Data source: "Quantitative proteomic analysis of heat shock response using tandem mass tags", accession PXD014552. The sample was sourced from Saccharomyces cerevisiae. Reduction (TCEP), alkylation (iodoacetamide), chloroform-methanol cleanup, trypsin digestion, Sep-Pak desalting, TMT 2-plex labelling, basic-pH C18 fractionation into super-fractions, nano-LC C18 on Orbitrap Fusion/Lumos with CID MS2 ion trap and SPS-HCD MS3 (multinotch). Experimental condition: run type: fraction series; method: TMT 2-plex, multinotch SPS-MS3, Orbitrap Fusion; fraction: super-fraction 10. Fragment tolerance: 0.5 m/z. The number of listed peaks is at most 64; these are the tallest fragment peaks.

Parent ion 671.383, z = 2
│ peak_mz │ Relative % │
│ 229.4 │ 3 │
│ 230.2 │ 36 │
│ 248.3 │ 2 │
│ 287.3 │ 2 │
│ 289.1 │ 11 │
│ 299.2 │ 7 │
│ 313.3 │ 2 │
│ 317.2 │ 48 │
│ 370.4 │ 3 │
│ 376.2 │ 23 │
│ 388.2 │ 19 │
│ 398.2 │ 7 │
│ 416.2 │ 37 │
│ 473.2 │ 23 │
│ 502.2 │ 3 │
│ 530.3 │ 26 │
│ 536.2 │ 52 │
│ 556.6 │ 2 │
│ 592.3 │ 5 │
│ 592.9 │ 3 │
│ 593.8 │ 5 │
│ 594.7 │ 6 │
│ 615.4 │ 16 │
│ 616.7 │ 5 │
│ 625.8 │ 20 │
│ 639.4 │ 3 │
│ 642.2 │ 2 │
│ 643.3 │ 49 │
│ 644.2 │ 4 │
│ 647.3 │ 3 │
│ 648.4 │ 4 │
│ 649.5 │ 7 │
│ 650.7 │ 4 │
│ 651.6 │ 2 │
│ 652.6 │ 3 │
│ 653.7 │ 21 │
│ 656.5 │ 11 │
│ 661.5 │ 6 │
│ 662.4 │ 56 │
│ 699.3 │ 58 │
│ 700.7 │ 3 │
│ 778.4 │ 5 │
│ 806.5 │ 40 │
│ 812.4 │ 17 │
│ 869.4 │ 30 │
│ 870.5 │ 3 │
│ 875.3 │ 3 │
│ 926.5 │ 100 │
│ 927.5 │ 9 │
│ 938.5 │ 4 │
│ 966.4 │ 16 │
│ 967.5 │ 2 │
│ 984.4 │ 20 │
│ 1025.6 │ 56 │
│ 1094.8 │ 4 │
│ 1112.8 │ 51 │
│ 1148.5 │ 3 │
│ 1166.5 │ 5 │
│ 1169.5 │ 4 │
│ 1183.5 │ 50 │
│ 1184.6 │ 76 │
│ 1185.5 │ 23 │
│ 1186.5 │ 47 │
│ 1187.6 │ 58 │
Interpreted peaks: 376.2 -> y1; 536.2 -> y2; 699.3 -> y3; 812.4 -> y4; 869.4 -> y5; 926.5 -> y6; 1025.6 -> y7; 317.2 -> b1; 416.2 -> b2; 473.2 -> b3; 530.3 -> b4; 643.3 -> b5; 806.5 -> b6; 966.4 -> b7; 398.2 -> b2-H2O; 289.1 -> a1; 388.2 -> a2; 615.4 -> a5; 778.4 -> a6; 662.4 -> parent-H2O²⁺; 644.2 -> b5+i; 870.5 -> y5+i; 927.5 -> y6+i; 967.5 -> b7+i
ID: (tmt)-SVGGLYC(cam)K(tmt) - 99%
Modified residues: a TMT 6/10/11-plex tag on the N-terminus, carbamidomethylation on C7 and a TMT 6/10/11-plex tag on K8 | Calculated mass: 1340.7528 Da | Cleavages seen: 7 of 7 | Observed mass: 1340.751 Da